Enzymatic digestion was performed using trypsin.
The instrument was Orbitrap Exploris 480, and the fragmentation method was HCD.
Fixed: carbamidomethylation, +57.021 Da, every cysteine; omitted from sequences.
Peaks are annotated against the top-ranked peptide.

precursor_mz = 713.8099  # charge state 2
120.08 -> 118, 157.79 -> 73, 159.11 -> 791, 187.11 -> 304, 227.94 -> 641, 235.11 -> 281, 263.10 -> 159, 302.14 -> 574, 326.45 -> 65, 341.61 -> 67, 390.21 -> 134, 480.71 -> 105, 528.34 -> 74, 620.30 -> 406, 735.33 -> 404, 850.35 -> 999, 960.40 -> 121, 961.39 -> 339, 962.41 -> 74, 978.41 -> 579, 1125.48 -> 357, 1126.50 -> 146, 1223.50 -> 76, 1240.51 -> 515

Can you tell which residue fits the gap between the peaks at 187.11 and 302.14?
Gap 115.03: aspartate (D), residue mass 115.03.

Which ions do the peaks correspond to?
y7	850.35
a2	159.11
y8	978.41
b3	302.14
y10	1240.51
y5	620.30
y6	735.33
y9	1125.48
y8-NH3	961.39
b2	187.11
int(DF-CO)	235.11
int(DF)	263.10
y3	390.21
y8-H2O	960.40
imm. F	120.08
y8-H2O++	480.71
y10-NH3	1223.50

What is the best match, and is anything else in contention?
SVDFQDDTENTR (99%)